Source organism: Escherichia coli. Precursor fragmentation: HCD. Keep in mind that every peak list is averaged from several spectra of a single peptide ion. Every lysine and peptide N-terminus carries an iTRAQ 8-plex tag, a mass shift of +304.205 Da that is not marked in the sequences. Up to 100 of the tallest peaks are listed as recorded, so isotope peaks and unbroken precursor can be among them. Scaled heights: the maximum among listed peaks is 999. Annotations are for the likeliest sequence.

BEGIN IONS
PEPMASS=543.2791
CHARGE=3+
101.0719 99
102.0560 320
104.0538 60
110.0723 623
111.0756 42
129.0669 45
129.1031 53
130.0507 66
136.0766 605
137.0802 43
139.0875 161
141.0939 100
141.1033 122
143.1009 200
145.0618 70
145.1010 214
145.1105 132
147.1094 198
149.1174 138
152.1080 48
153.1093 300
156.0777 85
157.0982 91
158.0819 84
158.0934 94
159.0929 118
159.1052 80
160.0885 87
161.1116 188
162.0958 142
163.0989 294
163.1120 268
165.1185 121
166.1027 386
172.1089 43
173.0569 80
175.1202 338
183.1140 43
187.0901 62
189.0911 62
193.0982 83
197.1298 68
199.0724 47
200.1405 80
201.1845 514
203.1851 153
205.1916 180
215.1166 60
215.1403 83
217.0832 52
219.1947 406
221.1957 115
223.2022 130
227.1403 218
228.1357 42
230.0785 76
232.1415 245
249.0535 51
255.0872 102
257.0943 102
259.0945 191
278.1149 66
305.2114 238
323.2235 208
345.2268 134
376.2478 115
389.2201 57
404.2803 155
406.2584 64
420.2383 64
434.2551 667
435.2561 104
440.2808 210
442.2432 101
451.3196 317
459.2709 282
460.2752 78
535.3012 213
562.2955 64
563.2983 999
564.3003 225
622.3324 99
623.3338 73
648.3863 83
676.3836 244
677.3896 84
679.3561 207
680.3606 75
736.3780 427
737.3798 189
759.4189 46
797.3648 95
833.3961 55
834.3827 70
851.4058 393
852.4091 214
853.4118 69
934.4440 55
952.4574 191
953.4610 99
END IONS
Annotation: 175.12 = y_1 +R, 232.14 = y_2 +G, 345.23 = y_3 +I, 459.27 = y_4 +N, 622.33 = y_5 +Y, 679.36 = y_6 +G, 736.38 = y_7 +G, 851.41 = y_8 +N[+0.9840], 952.46 = y_9 +T, 434.26 = b_1 +E, 563.30 = b_2 +E, 676.38 = b_3 +L, 158.09 = y_1-NH3, 215.12 = y_2-NH3, 442.24 = y_4-NH3, 834.38 = y_8-NH3, 934.44 = y_9-H2O, 759.42 = b_4-H2O, 406.26 = a_1, 535.30 = a_2, 648.39 = a_3, 230.08 = N[+0.9840]GG internal, 278.11 = GGY internal, 102.06 = E immonium, 136.08 = Y immonium, 305.21 = cleaved tag, 137.08 = Y immonium+i, 435.26 = b_1+i, 460.28 = y_4+i, 564.30 = b_2+i, 623.33 = y_5+i, 677.39 = b_3+i, 680.36 = y_6+i, 737.38 = y_7+i, 852.41 = y_8+i, 853.41 = y_8+2i, 953.46 = y_9+i
Leading candidate: EELTN[+0.9840]GGYNIGR
Certainty: 0.99
Competing matches: none in contention
Modifications: deamidation on N5; Formula: C62[13C]7H110N19[15N]O25; Residues the ladder does not order: none